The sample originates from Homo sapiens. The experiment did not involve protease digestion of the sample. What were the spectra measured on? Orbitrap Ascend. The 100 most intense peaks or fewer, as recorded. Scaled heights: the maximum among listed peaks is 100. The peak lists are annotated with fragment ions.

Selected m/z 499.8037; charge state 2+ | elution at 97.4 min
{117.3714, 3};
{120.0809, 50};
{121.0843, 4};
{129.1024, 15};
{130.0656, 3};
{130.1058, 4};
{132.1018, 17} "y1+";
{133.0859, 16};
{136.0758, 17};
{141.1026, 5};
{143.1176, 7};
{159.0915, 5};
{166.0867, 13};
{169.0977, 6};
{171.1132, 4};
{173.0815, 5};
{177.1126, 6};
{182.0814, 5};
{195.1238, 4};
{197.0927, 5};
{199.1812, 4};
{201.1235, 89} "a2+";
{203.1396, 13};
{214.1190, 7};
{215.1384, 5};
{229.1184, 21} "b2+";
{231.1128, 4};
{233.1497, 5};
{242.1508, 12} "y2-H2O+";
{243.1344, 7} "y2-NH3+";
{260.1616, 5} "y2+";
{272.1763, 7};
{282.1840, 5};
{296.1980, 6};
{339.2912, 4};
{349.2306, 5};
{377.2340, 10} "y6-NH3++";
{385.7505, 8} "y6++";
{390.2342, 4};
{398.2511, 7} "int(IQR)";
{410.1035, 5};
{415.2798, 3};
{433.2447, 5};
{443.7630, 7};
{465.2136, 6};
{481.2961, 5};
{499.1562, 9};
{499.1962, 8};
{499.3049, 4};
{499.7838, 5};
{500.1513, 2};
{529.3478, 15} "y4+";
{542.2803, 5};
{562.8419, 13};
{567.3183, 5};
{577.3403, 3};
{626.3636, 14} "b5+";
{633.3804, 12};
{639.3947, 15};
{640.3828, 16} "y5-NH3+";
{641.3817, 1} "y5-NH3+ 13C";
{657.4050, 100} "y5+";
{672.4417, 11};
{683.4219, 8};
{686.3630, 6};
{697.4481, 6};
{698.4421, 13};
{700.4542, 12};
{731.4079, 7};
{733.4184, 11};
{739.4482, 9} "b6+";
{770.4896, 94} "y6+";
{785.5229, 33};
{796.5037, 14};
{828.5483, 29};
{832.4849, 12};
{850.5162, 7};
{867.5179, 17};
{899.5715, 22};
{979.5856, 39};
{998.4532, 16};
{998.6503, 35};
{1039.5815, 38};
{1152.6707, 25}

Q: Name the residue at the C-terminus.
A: The residue is leucine or isoleucine (L/I).

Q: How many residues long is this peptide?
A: Length: 8 residues.

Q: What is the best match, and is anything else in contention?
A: DLIQRLQL (99%)

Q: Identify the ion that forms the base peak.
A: m/z 657.4050, ion y5+, the last 5 residues (QRLQL), charge 1+.

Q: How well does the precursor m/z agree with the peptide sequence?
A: +0.8 ppm, based on a calculated m/z of 499.8033.